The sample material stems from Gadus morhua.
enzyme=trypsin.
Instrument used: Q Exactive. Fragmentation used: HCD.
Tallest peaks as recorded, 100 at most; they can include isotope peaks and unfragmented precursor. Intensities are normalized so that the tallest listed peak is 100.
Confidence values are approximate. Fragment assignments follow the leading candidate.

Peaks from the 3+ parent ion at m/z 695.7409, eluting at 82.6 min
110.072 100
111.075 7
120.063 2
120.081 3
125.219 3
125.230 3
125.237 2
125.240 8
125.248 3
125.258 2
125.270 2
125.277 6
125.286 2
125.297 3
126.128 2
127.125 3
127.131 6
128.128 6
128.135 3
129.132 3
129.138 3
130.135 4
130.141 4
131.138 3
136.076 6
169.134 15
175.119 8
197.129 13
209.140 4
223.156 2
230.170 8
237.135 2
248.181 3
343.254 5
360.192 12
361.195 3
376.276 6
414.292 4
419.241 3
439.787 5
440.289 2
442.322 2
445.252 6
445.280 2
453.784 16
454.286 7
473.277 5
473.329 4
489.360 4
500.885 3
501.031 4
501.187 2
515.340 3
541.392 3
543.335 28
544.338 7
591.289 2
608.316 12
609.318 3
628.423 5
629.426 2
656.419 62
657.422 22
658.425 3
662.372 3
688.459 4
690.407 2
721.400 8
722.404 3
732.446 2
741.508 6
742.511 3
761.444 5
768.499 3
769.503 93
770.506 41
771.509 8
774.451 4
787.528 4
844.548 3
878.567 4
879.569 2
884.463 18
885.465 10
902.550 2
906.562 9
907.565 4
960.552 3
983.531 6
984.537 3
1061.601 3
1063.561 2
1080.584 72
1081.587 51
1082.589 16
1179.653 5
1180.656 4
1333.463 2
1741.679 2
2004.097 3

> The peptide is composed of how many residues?
Its length is 17 residues.

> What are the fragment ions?
175.119	y1 +R
445.252	y5
608.316	y6 +Y
721.400	y7 +L
884.463	y8 +Y
983.531	y9 +V
1080.584	y10 +P
1179.653	y11 +V
343.254	b1 +[+229.1629]-L
414.292	b2 +A
543.335	b3 +E
656.419	b4 +L
769.503	b5 +L
906.562	b6 +H
453.784	b6 2+
591.289	y6-NH3
1063.561	y10-NH3
515.340	a3
628.423	a4
741.508	a5
878.567	a6
169.134	int VP-CO
197.129	int VP
209.140	int HV-CO
237.135	int HV
360.192	int PVY
473.277	int PVYL
110.072	immonium H
136.076	immonium Y
230.170	intact tag
126.128	reporter ion
127.125	reporter ion
127.131	reporter ion
128.128	reporter ion
128.135	reporter ion
129.132	reporter ion
129.138	reporter ion
130.135	reporter ion
130.141	reporter ion
131.138	reporter ion
111.075	immonium H 13C
361.195	int PVY 13C
454.286	b6 2+ 13C
544.338	b3 13C
609.318	y6 13C
629.426	a4 13C
657.422	b4 13C
658.425	b4 13C2
722.404	y7 13C
742.511	a5 13C
770.506	b5 13C
771.509	b5 13C2
879.569	a6 13C
885.465	y8 13C
907.565	b6 13C
984.537	y9 13C
1081.587	y10 13C
1082.589	y10 13C2
1180.656	y11 13C

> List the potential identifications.
[+229.1629]-LAELLHVPVYLYGAAAR [99%]
Likely also present: [+229.1629]-LVVFVGPSGVGLNELK[+229.1629] [z=3] - y1 376.276, b2 442.322, y2 489.360, b3 541.392, b4 688.459, y4 732.446, b5 787.528, b6 844.548, y6 902.550